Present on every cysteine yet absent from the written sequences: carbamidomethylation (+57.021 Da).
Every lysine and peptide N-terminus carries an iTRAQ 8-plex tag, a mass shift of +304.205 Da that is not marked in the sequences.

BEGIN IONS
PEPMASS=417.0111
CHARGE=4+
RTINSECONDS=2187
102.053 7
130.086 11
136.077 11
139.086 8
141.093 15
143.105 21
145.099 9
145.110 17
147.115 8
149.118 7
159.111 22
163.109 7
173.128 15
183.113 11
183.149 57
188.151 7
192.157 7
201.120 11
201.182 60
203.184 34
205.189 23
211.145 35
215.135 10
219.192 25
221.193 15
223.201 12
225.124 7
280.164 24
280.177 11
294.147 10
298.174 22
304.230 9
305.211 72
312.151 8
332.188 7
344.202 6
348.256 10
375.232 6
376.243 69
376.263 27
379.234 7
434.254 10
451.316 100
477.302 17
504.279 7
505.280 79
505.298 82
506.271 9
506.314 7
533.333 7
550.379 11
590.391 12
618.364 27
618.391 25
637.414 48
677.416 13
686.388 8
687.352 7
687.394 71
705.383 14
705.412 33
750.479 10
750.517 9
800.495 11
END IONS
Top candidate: AEISIPLSVK - firm, 99%
From protein: Receptor interacting serine/threonine kinase 1 (RIPK1, A0ABI7ZQ56)
Organism: Felis catus
Measured neutral mass: 1664.015 Da
Order taken from the database: I5-P6
Annotation: immonium E = 102.053; SIP-H2O internal = 280.164; SIP internal = 298.174; cleaved tag = 305.211; a1+ = 348.256; b1+ = 376.243; y1+ = 451.316; a2+ = 477.302; b2+ = 505.298; y2+ = 550.379; a3+ = 590.391; b3+ = 618.364; y3+ = 637.414; b4-H2O+ = 687.394; b4+ = 705.412; y4+ = 750.517; b5-H2O+ = 800.495

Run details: Organism: Felis catus. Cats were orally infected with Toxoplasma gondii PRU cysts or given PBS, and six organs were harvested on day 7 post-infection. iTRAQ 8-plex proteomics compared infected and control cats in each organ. Conditions of this sample: time: 7 days post-infection. Peptides were generated by digestion with trypsin. The data come from TripleTOF 5600.